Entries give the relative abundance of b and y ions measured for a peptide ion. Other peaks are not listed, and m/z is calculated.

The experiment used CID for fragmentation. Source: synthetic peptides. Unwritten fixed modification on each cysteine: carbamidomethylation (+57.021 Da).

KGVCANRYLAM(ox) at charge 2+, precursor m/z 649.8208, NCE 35
m/z 186.124 (I=29) b2
m/z 237.090 (I=1121) y2
m/z 285.192 (I=471) b3
m/z 335.173 (I=117) y5++
m/z 350.174 (I=362) y3
m/z 392.195 (I=230) y6++
m/z 445.223 (I=822) b4
m/z 475.237 (I=727) b8++
m/z 507.728 (I=344) y8++
m/z 513.238 (I=691) y4
m/z 516.260 (I=1024) b5
m/z 531.779 (I=6304) b9++
m/z 557.263 (I=731) y9++
m/z 567.298 (I=10000) b10++
m/z 585.773 (I=2332) y10++
m/z 630.303 (I=615) b6
m/z 669.339 (I=804) y5
m/z 783.382 (I=1700) y6
m/z 786.404 (I=806) b7
m/z 854.419 (I=2039) y7
m/z 949.467 (I=905) b8
m/z 1014.450 (I=2668) y8
m/z 1062.551 (I=2069) b9
m/z 1113.518 (I=866) y9
m/z 1133.588 (I=3032) b10
m/z 1170.539 (I=5513) y10

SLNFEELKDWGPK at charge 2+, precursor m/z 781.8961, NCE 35
m/z 244.166 (I=508) y2
m/z 301.187 (I=905) y3
m/z 315.166 (I=410) b3
m/z 422.240 (I=63) y7++
m/z 462.235 (I=519) b4
m/z 481.253 (I=24) b8++
m/z 486.761 (I=252) y8++
m/z 487.266 (I=10000) y4
m/z 551.282 (I=349) y9++
m/z 591.277 (I=404) b5
m/z 602.293 (I=3052) y5
m/z 624.817 (I=1915) y10++
m/z 660.317 (I=290) b11++
m/z 681.838 (I=5508) y11++
m/z 708.843 (I=231) b12++
m/z 720.320 (I=646) b6
m/z 730.388 (I=2356) y6
m/z 738.380 (I=771) y12++
m/z 833.404 (I=578) b7
m/z 843.472 (I=2386) y7
m/z 961.499 (I=343) b8
m/z 972.515 (I=2996) y8
m/z 1076.526 (I=7944) b9
m/z 1101.557 (I=2881) y9
m/z 1248.626 (I=1533) y10
m/z 1262.605 (I=609) b10
m/z 1319.627 (I=441) b11
m/z 1362.669 (I=666) y11
m/z 1416.679 (I=80) b12
m/z 1475.753 (I=8) y12

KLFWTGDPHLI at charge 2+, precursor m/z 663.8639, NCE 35
m/z 242.186 (I=58) b2
m/z 245.186 (I=76) y2
m/z 297.666 (I=7) y5++
m/z 326.177 (I=20) y6++
m/z 367.205 (I=26) b6++
m/z 382.245 (I=151) y3
m/z 389.255 (I=93) b3
m/z 469.740 (I=76) y8++
m/z 473.245 (I=17) b8++
m/z 479.298 (I=5962) y4
m/z 541.775 (I=1587) b9++
m/z 543.274 (I=67) y9++
m/z 575.334 (I=289) b4
m/z 598.317 (I=2356) b10++
m/z 651.346 (I=260) y6
m/z 676.382 (I=102) b5
m/z 733.403 (I=44) b6
m/z 752.394 (I=276) y7
m/z 848.430 (I=10000) b7
m/z 938.473 (I=245) y8
m/z 945.483 (I=86) b8
m/z 1082.542 (I=242) b9
m/z 1085.542 (I=251) y9
m/z 1195.626 (I=9) b10
m/z 1198.625 (I=177) y10

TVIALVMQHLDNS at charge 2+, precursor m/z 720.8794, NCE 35
m/z 201.123 (I=19) b2
m/z 220.093 (I=459) y2
m/z 314.207 (I=549) b3
m/z 335.120 (I=514) y3
m/z 357.164 (I=91) y6++
m/z 385.245 (I=1016) b4
m/z 422.685 (I=6) y7++
m/z 448.204 (I=632) y4
m/z 472.219 (I=59) y8++
m/z 497.281 (I=654) b9++
m/z 498.329 (I=1868) b5
m/z 553.823 (I=321) b10++
m/z 564.279 (I=56) y10++
m/z 585.263 (I=2423) y5
m/z 597.397 (I=3594) b6
m/z 611.337 (I=3408) b11++
m/z 620.821 (I=546) y11++
m/z 668.358 (I=10000) b12++
m/z 670.356 (I=174) y12++
m/z 728.438 (I=954) b7
m/z 844.362 (I=3599) y7
m/z 856.496 (I=1831) b8
m/z 943.430 (I=2191) y8
m/z 993.555 (I=2930) b9
m/z 1056.514 (I=748) y9
m/z 1106.639 (I=4246) b10
m/z 1127.551 (I=795) y10
m/z 1221.666 (I=6953) b11
m/z 1240.635 (I=471) y11
m/z 1335.709 (I=25) b12
m/z 1339.704 (I=5) y12

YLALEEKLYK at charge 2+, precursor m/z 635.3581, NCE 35
m/z 277.155 (I=2944) b2
m/z 310.176 (I=803) y2
m/z 348.192 (I=2213) b3
m/z 405.224 (I=179) y6++
m/z 423.260 (I=868) y3
m/z 424.232 (I=192) b7++
m/z 461.766 (I=740) y7++
m/z 480.774 (I=74) b8++
m/z 497.284 (I=7485) y8++
m/z 551.355 (I=1450) y4
m/z 553.826 (I=2651) y9++
m/z 562.305 (I=326) b9++
m/z 590.318 (I=486) b5
m/z 680.398 (I=2106) y5
m/z 719.361 (I=523) b6
m/z 809.440 (I=4863) y6
m/z 847.456 (I=851) b7
m/z 922.524 (I=3943) y7
m/z 960.540 (I=1388) b8
m/z 993.562 (I=10000) y8
m/z 1106.646 (I=381) y9
m/z 1123.603 (I=1643) b9

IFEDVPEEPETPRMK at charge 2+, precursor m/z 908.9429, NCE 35
m/z 390.202 (I=121) b3
m/z 434.254 (I=206) y3
m/z 494.250 (I=111) y8++
m/z 505.229 (I=1111) b4
m/z 531.307 (I=1214) y4
m/z 604.298 (I=1547) b5
m/z 607.298 (I=1172) y10++
m/z 632.355 (I=1797) y5
m/z 656.832 (I=1769) y11++
m/z 701.350 (I=605) b6
m/z 714.345 (I=569) y12++
m/z 761.397 (I=711) y6
m/z 770.370 (I=242) b13++
m/z 778.867 (I=1713) y13++
m/z 830.393 (I=371) b7
m/z 852.401 (I=785) y14++
m/z 858.450 (I=4360) y7
m/z 959.436 (I=560) b8
m/z 987.493 (I=1292) y8
m/z 1056.488 (I=96) b9
m/z 1116.535 (I=437) y9
m/z 1185.531 (I=179) b10
m/z 1213.588 (I=10000) y10
m/z 1286.579 (I=489) b11
m/z 1312.657 (I=641) y11
m/z 1383.631 (I=72) b12
m/z 1427.683 (I=178) y12
m/z 1539.733 (I=42) b13
m/z 1556.726 (I=75) y13
m/z 1670.773 (I=163) b14

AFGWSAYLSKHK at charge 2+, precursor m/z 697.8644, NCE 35
m/z 219.113 (I=502) b2
m/z 276.134 (I=839) b3
m/z 284.172 (I=2100) y2
m/z 388.227 (I=65) y6++
m/z 412.267 (I=706) y3
m/z 423.745 (I=113) y7++
m/z 462.214 (I=1010) b4
m/z 467.261 (I=335) y8++
m/z 499.299 (I=3450) y4
m/z 549.246 (I=704) b5
m/z 556.282 (I=120) b10++
m/z 560.301 (I=1864) y9++
m/z 588.812 (I=7832) y10++
m/z 612.383 (I=2451) y5
m/z 620.283 (I=633) b6
m/z 624.812 (I=1637) b11++
m/z 662.346 (I=2544) y11++
m/z 775.446 (I=3928) y6
m/z 783.346 (I=898) b7
m/z 846.483 (I=3198) y7
m/z 896.430 (I=959) b8
m/z 933.515 (I=10000) y8
m/z 983.462 (I=656) b9
m/z 1111.557 (I=1813) b10
m/z 1119.595 (I=540) y9
m/z 1176.616 (I=2406) y10
m/z 1248.616 (I=251) b11

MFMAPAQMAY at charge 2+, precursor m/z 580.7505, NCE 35
m/z 182.081 (I=2735) y1
m/z 253.118 (I=807) y2
m/z 279.116 (I=702) b2
m/z 384.159 (I=2372) y3
m/z 410.157 (I=1755) b3
m/z 481.194 (I=9498) b4
m/z 512.217 (I=398) y4
m/z 583.254 (I=29) y5
m/z 649.284 (I=522) b6
m/z 680.307 (I=10000) y6
m/z 751.344 (I=1814) y7
m/z 777.342 (I=2625) b7
m/z 882.385 (I=152) y8
m/z 908.383 (I=2017) b8
m/z 979.420 (I=6424) b9
m/z 1029.453 (I=37) y9

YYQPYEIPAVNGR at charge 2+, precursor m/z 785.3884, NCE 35
m/z 232.140 (I=44) y2
m/z 307.174 (I=7) y6++
m/z 327.134 (I=641) b2
m/z 346.183 (I=378) y3
m/z 428.238 (I=22) y8++
m/z 445.252 (I=121) y4
m/z 455.193 (I=1891) b3
m/z 509.769 (I=46) y9++
m/z 516.289 (I=142) y5
m/z 552.245 (I=76) b4
m/z 558.296 (I=299) y10++
m/z 613.342 (I=6499) y6
m/z 622.325 (I=1913) y11++
m/z 703.857 (I=119) y12++
m/z 715.309 (I=244) b5
m/z 726.426 (I=1469) y7
m/z 844.351 (I=992) b6
m/z 855.468 (I=589) y8
m/z 957.435 (I=2766) b7
m/z 1018.532 (I=263) y9
m/z 1054.488 (I=70) b8
m/z 1115.584 (I=10000) y10
m/z 1125.525 (I=84) b9
m/z 1224.594 (I=410) b10
m/z 1243.643 (I=221) y11
m/z 1338.636 (I=126) b11
m/z 1395.658 (I=23) b12
m/z 1406.706 (I=15) y12

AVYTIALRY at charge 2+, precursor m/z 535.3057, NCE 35
m/z 171.113 (I=486) b2
m/z 182.081 (I=2903) y1
m/z 318.197 (I=48) y5++
m/z 334.176 (I=698) b3
m/z 338.182 (I=2155) y2
m/z 435.224 (I=953) b4
m/z 444.769 (I=8643) b8++
m/z 450.253 (I=2634) y7++
m/z 451.266 (I=3499) y3
m/z 499.787 (I=25) y8++
m/z 522.303 (I=7793) y4
m/z 548.308 (I=2128) b5
m/z 619.345 (I=1761) b6
m/z 635.388 (I=1881) y5
m/z 732.429 (I=1175) b7
m/z 736.435 (I=1864) y6
m/z 888.530 (I=10000) b8
m/z 899.499 (I=2644) y7
m/z 998.567 (I=9) y8

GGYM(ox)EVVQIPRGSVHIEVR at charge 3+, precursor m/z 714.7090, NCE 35
m/z 202.119 (I=38) y3++
m/z 274.187 (I=536) y2
m/z 278.114 (I=377) b3
m/z 327.190 (I=147) y5++
m/z 403.230 (I=258) y3
m/z 420.240 (I=148) y7++
m/z 425.149 (I=798) b4
m/z 516.314 (I=442) y4
m/z 526.802 (I=648) y9++
m/z 554.192 (I=708) b5
m/z 575.328 (I=5337) y10++
m/z 623.816 (I=991) b11++
m/z 631.870 (I=2377) y11++
m/z 652.327 (I=867) b12++
m/z 653.260 (I=2045) b6
m/z 653.373 (I=2045) y5
m/z 695.843 (I=5864) b13++
m/z 695.899 (I=5864) y12++
m/z 745.377 (I=10000) b14++
m/z 745.434 (I=10000) y13++
m/z 752.328 (I=1220) b7
m/z 752.441 (I=1220) y6
m/z 794.968 (I=5420) y14++
m/z 813.906 (I=778) b15++
m/z 839.473 (I=458) y7
m/z 870.448 (I=393) b16++
m/z 880.387 (I=1077) b8
m/z 896.495 (I=519) y8
m/z 933.007 (I=1964) y16++
m/z 934.970 (I=1665) b17++
m/z 984.504 (I=792) b18++
m/z 993.471 (I=1240) b9
m/z 1014.538 (I=569) y17++
m/z 1043.049 (I=247) y18++
m/z 1052.596 (I=123) y9
m/z 1149.649 (I=165) y10
m/z 1246.625 (I=140) b11
m/z 1262.733 (I=9) y11
m/z 1390.678 (I=35) b13
m/z 1390.791 (I=35) y12
m/z 1489.860 (I=137) y13

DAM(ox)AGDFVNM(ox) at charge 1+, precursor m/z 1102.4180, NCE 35
m/z 334.107 (I=106) b3
m/z 379.165 (I=165) y3
m/z 405.144 (I=127) b4
m/z 462.165 (I=417) b5
m/z 526.233 (I=1003) y4
m/z 577.192 (I=679) b6
m/z 641.260 (I=318) y5
m/z 698.281 (I=812) y6
m/z 724.261 (I=3535) b7
m/z 769.319 (I=1753) y7
m/z 823.329 (I=10000) b8
m/z 916.354 (I=1943) y8
m/z 937.372 (I=3015) b9
m/z 987.391 (I=272) y9

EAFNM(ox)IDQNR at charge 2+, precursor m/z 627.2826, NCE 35
m/z 175.119 (I=13) y1
m/z 201.087 (I=114) b2
m/z 289.162 (I=1520) y2
m/z 348.155 (I=319) b3
m/z 396.687 (I=236) y6++
m/z 417.220 (I=3062) y3
m/z 453.709 (I=3203) y7++
m/z 462.198 (I=258) b4
m/z 527.243 (I=6646) y8++
m/z 532.247 (I=10000) y4
m/z 562.761 (I=228) y9++
m/z 609.234 (I=2954) b5
m/z 645.331 (I=4705) y5
m/z 722.318 (I=688) b6
m/z 792.367 (I=1755) y6
m/z 837.345 (I=673) b7
m/z 906.410 (I=2020) y7
m/z 965.403 (I=243) b8
m/z 1053.478 (I=208) y8
m/z 1079.446 (I=179) b9
m/z 1124.515 (I=13) y9

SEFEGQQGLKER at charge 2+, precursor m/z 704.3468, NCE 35
m/z 217.082 (I=557) b2
m/z 304.162 (I=1152) y2
m/z 364.150 (I=728) b3
m/z 432.257 (I=2025) y3
m/z 458.254 (I=2323) y8++
m/z 493.193 (I=613) b4
m/z 522.775 (I=1464) y9++
m/z 545.341 (I=679) y4
m/z 550.214 (I=183) b5
m/z 552.770 (I=17) b10++
m/z 596.309 (I=10000) y10++
m/z 602.362 (I=4277) y5
m/z 617.291 (I=59) b11++
m/z 660.831 (I=642) y11++
m/z 678.273 (I=573) b6
m/z 730.421 (I=2603) y6
m/z 806.332 (I=423) b7
m/z 858.479 (I=1165) y7
m/z 863.353 (I=196) b8
m/z 915.501 (I=6572) y8
m/z 976.437 (I=408) b9
m/z 1044.543 (I=1912) y9
m/z 1104.532 (I=188) b10
m/z 1191.612 (I=909) y10
m/z 1233.575 (I=956) b11